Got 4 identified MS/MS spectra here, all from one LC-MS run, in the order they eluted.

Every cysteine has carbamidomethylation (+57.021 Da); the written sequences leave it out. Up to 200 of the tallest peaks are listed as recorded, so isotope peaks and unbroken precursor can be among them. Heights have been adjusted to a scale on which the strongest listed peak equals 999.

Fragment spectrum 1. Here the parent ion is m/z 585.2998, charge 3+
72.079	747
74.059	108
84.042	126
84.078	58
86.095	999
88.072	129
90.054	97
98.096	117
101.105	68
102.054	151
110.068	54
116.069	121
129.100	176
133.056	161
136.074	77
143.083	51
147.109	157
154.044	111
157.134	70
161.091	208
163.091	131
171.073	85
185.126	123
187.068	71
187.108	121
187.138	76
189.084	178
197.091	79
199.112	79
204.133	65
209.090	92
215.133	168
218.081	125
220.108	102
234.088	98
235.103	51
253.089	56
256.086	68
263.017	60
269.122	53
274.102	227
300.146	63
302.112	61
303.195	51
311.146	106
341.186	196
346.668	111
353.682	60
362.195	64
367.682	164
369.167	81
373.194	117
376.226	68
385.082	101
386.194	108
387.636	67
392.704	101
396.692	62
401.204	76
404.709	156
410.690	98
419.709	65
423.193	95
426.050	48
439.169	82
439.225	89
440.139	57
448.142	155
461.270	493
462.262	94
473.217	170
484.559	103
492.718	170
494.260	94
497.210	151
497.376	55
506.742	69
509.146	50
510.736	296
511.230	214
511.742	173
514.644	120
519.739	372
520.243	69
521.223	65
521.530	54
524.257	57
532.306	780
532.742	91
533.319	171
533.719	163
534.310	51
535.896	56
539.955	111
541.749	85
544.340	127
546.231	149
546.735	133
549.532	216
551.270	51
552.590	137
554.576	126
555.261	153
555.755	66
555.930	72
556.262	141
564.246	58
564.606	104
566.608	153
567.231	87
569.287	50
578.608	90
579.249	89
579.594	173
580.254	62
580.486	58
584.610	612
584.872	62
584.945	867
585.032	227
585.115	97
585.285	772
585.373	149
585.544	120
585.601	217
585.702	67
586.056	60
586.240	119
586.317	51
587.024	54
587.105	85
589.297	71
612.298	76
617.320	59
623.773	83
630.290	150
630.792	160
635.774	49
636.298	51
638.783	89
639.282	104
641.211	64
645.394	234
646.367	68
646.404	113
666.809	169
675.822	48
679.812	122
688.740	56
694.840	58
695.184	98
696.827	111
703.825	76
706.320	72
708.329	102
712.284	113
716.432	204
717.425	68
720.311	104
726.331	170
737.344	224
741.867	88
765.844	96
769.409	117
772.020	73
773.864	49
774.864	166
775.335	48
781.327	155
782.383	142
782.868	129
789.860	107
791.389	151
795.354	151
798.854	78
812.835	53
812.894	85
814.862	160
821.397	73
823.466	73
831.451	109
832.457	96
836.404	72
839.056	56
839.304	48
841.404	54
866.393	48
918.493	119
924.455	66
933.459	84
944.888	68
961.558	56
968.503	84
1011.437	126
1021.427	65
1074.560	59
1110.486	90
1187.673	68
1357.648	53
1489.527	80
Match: QWHDLGVSDALAGTGVK (confidence 99%)
Modified residues: none
Mass error: -1.1 ppm
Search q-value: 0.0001
Source protein: Fe3+-hydroxamate ABC transporter substrate-binding protein (HFX_1529, I3R4S6)
Marked peaks: 72.08 imm. V | 74.06 y1^2 | 86.10 imm. L/I | 274.10 internal SDA | 369.17 b6^2 | 461.27 y5 | 510.74 b9-H2O^2 | 511.23 b9-NH3^2 | 519.74 b9^2 | 520.24 b9^2+i | 532.31 y6 | 555.26 b10^2 | 567.23 b4 | 645.39 y7 | 666.81 b13-H2O^2 | 675.82 b13^2 | 716.43 y8 | 720.31 b6-NH3 | 737.34 b6 | 831.45 y9 | 832.46 y9+i | 836.40 b7 | 918.49 y10 | 1021.43 b9-NH3 | 1074.56 y12 | 1187.67 y13

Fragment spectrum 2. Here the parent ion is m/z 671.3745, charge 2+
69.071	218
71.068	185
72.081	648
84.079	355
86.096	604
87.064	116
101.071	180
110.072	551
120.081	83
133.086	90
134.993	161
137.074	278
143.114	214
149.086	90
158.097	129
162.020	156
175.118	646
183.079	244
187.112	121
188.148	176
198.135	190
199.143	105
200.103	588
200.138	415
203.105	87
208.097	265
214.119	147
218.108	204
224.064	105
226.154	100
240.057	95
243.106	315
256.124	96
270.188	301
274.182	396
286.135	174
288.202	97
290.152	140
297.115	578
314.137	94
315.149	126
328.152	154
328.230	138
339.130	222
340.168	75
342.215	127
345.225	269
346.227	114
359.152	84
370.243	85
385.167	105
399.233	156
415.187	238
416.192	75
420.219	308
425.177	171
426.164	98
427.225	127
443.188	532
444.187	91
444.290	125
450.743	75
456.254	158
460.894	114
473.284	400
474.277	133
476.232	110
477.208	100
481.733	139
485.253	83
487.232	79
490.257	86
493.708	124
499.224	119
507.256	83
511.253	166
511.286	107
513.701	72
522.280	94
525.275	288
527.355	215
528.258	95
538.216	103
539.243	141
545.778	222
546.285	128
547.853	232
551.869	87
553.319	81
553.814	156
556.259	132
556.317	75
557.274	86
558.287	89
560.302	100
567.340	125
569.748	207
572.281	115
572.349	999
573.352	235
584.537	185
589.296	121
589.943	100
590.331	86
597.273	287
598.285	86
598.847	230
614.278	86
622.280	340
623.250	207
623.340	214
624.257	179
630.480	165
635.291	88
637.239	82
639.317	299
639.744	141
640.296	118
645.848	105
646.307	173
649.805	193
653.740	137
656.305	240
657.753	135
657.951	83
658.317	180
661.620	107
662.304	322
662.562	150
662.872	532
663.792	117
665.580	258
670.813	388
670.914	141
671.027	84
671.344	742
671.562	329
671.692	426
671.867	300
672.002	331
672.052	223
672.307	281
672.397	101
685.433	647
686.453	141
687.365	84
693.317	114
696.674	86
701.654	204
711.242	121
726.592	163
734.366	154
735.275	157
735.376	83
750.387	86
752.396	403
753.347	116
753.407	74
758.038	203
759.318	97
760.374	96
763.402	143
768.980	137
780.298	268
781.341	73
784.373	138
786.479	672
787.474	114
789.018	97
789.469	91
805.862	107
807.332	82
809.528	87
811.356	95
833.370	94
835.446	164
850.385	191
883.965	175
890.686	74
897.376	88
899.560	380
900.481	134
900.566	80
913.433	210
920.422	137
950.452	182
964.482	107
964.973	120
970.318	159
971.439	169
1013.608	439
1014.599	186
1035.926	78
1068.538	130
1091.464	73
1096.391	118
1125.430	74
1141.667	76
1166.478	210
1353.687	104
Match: [+42.0106]-SAQNLTIVQAVR (confidence 99%)
Modified residues: acetylation on the N-terminus
Mass error: -5.0 ppm
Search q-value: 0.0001
Source protein: 2-oxoisovalerate dehydrogenase (pdhB1, I3R8Q7)
Marked peaks: 72.08 imm. V | 86.10 imm. L/I | 101.07 imm. Q | 175.12 y1 | 183.08 b2-H2O | 274.18 y2 | 345.23 y3 | 346.23 y3+i | 425.18 b4-H2O | 426.16 b4-NH3 | 443.19 b4 | 456.25 y4-NH3 | 473.28 y4 | 539.24 b5-NH3 | 572.35 y5 | 573.35 y5+i | 639.32 b6-H2O | 640.30 b6-NH3 | 662.87 parent-NH3^2 | 685.43 y6 | 752.40 b7-H2O | 786.48 y7 | 899.56 y8 | 900.57 y8+i | 1013.61 y9 | 1141.67 y10

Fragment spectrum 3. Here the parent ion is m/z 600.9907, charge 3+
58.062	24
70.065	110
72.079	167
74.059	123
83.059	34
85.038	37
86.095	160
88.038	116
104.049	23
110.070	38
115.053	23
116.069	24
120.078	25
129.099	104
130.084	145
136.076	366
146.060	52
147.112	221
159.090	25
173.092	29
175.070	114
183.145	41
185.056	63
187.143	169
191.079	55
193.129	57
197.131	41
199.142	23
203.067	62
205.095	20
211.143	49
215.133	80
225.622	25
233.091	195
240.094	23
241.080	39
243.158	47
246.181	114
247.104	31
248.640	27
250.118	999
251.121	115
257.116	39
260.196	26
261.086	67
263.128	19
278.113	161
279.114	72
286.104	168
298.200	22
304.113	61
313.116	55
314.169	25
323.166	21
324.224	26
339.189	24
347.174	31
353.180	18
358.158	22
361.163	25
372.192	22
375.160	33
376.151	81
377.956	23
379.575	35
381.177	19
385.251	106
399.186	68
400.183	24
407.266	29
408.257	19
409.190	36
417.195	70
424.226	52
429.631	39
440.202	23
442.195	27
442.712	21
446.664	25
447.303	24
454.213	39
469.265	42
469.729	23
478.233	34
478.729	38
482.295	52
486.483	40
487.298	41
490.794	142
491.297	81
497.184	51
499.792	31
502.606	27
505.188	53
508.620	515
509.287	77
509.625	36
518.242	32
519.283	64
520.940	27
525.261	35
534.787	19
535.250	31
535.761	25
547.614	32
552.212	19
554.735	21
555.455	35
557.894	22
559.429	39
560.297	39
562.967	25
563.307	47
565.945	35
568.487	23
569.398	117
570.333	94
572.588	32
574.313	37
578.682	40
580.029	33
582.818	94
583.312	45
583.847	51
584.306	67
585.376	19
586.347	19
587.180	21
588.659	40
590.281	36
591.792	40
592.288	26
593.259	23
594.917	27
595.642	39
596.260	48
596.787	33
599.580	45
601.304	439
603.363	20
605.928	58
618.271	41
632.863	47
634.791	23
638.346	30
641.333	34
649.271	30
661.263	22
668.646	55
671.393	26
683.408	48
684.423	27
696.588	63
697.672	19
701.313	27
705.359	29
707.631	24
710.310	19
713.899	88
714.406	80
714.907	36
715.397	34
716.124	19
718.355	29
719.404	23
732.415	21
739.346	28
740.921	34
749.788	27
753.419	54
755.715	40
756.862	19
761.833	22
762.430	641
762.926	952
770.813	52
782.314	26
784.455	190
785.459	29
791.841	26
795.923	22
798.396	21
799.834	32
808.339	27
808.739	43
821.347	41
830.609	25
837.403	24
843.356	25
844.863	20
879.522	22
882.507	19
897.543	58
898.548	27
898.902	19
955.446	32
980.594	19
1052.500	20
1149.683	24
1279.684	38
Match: NYPYDELTHVPLIVK (confidence 90%)
Modified residues: none
Mass error: +2.5 ppm
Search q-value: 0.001
Source protein: Sulfatase (yidJ, I3R1T9)
Marked peaks: 70.07 imm. P | 72.08 imm. V | 74.06 y1^2 | 86.10 imm. L/I | 88.04 imm. D | 110.07 imm. H | 130.08 y1-NH3 | 136.08 imm. Y | 147.11 y1 | 246.18 y2 | 250.12 a2 | 251.12 a2+i | 261.09 b2-NH3 | 278.11 b2 | 279.11 b2+i | 347.17 a3 | 358.16 internal DEL | 375.16 b3 | 376.15 internal PYD | 505.19 internal PYDE | 508.62 y13^3 | 569.40 y5 | 618.27 internal PYDEL | 713.90 y12^2 | 714.41 y12^2+i | 714.91 y12^2+2i | 753.42 y13-H2O^2 | 762.43 y13^2 | 762.93 y13^2+i

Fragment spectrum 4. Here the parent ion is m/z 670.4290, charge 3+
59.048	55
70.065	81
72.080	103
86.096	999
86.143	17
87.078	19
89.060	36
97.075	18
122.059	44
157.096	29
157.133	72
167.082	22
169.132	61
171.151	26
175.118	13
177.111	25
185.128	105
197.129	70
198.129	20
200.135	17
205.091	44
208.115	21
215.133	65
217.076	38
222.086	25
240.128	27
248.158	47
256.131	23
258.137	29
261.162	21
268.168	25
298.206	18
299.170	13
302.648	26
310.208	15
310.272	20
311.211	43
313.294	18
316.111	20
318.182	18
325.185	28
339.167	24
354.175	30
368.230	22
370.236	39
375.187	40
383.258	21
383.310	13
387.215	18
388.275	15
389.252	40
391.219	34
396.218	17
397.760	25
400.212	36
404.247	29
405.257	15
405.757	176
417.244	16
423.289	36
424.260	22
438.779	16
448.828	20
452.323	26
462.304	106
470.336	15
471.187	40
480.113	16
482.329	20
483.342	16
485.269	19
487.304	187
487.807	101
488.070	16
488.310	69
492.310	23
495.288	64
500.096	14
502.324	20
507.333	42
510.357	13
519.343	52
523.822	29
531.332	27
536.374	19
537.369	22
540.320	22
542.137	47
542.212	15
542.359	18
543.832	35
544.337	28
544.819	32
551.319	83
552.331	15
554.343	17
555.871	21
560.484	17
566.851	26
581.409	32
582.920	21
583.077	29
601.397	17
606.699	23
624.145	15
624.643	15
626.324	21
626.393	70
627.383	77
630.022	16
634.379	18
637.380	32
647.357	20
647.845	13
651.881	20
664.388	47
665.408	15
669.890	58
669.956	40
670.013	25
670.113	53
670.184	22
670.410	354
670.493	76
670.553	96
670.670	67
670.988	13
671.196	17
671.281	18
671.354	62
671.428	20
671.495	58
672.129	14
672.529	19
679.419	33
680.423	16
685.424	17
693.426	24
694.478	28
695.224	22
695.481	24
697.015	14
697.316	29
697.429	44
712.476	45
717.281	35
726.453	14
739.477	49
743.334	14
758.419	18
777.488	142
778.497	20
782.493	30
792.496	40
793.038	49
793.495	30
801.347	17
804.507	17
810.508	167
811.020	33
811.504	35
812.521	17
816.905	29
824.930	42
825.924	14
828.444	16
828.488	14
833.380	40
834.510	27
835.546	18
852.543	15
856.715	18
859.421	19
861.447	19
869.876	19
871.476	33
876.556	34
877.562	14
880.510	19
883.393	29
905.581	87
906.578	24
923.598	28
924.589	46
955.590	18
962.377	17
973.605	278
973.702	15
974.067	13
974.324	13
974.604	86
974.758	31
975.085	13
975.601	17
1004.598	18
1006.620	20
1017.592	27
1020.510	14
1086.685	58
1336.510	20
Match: LAGTVALLALLPVIIFGVTK (confidence 99%)
Modified residues: none
Mass error: -2.4 ppm
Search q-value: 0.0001
Source protein: Oxidase (cbaE, I3R350)
Marked peaks: 70.07 imm. P | 72.08 imm. V | 86.10 imm. L/I | 157.10 internal GV | 157.13 a2 | 169.13 internal PV-CO | 185.13 b2 | 197.13 internal PV | 248.16 y2 | 261.16 internal IF | 318.18 internal IFG | 325.19 b4-H2O | 389.25 y7^2 | 404.25 y4 | 424.26 b5-H2O | 438.78 y8^2 | 487.30 y9^2 | 487.81 y9^2+i | 488.31 y9^2+2i | 495.29 b6-H2O | 551.32 y5 | 626.39 b7 | 627.38 internal PVIIFG | 739.48 b8 | 777.49 y7 | 778.50 y7+i | 792.50 b9-H2O | 793.50 b9-H2O+i | 810.51 b9 | 811.50 b9+i | 876.56 y8 | 877.56 y8+i | 905.58 b10-H2O | 906.58 b10-H2O+i | 923.60 b10 | 955.59 y9-H2O | 973.61 y9 | 1086.69 y10

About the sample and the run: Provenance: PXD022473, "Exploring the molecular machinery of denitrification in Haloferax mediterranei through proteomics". Taxon: Haloferax mediterranei ATCC 33500. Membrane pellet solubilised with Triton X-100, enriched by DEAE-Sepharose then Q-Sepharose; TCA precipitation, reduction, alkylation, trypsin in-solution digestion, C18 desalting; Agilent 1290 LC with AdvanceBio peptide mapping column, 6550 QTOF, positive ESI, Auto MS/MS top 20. Sample details: strain: R-4 (ATCC 33500); material: membrane fraction (detergent micelles); genotype: wild type; treatment: anaerobic with 50 mM nitrate (denitrifying); time: 6 days anaerobic incubation; medium: 20% salt water with 0.5% yeast extract; extract: Triton X-100 solubilised membrane proteins; method: reversed-phase peptide LC, positive ESI QTOF, Auto MS/MS. The proteins had been digested by trypsin. Ions fragmented via CID.